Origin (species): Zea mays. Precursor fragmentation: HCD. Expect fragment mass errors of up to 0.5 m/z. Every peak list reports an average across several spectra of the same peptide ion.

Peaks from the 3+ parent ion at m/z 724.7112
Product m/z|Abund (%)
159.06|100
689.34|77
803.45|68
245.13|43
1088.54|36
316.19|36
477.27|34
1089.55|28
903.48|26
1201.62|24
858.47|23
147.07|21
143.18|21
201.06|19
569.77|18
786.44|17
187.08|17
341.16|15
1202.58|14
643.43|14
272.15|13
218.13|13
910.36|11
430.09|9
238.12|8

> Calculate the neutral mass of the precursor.
It comes to 2171.112 Da, via (m/z − 1.00728) × 3.

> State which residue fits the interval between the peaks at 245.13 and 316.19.
Difference 71.06, in line with alanine (A) (residue mass 71.04).

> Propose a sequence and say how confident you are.
MLAVLDTNILWVNPDC(+57.02)GLK
Estimated probability: 99%

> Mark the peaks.
147.07	y1
477.27	y4
689.34	y6
803.45	y7
1088.54	y9
1201.62	y10
245.13	b2
316.19	b3
643.43	b6
858.47	b8
786.44	y7-NH3
159.06	imm W
1089.55	y9 M+1
1202.58	y10 M+1